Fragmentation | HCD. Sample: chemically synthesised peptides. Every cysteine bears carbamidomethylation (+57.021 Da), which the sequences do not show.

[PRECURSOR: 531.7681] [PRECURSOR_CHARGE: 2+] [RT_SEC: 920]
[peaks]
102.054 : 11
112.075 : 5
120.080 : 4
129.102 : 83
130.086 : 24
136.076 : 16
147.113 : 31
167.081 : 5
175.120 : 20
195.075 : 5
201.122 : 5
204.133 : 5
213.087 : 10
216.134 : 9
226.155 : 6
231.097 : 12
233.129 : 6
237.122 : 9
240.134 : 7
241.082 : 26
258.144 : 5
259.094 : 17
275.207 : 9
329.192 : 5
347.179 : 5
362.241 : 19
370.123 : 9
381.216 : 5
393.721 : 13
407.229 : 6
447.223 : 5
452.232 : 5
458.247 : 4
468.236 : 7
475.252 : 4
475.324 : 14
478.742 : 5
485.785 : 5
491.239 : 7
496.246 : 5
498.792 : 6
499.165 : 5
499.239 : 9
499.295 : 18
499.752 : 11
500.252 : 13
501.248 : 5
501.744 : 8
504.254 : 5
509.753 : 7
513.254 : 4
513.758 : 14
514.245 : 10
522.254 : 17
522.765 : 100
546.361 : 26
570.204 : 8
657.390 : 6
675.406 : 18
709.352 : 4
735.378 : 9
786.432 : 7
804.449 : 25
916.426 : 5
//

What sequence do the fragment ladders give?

The precursor's neutral mass is 1061.522 Da, given m/z 531.7681 and charge 2+.

y series read C-terminus first; origin at water plus a proton (19.018):
y1 147.113: +128.095 = K
y2 275.207: +128.094 = K
y3 362.241: +87.034 = S
y4 475.324: +113.083 = L/I
y5 546.361: +71.037 = A
y6 675.406: +129.045 = E
y7 804.449: +129.043 = E
MH+ minus the last y ion: 258.08 = possibly E + E

b ladder, starting at 1.007 for a proton, read from the N-terminus:
b2 259.094: +258.087 = possibly E + E
b 916.426: +657.332 = a gap, left open
Difference between MH+ less water and the last b ion: 128.09 = K

The steps fix (258.087 Da)EEALSKK, where a mass stands for residues that they leave open. Each L may be isoleucine.

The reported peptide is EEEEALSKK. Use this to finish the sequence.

258.087 = EE (calculated 258.085)
The peptide's calculated mass is 1061.524 Da.

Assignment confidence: confident
Ion assignments:
- 147.113: y1 +K
- 275.207: y2 +K
- 362.241: y3 +S
- 475.324: y4 +L
- 546.361: y5 +A
- 675.406: y6 +E
- 804.449: y7 +E
- 259.094: b2 +EE
- 916.426: b8
- 129.102: y1-18
- 130.086: y1-17
- 657.390: y6-18
- 786.432: y7-18
- 393.721: y7-18^2
- 458.247: y8-18^2
- 241.082: b2-18
- 370.123: b3-18
- 499.165: b4-18
- 570.204: b5-18
- 102.054: a1
- 231.097: a2
- 522.765: p-18^2
- 201.122: LS internal
- 216.134: SK internal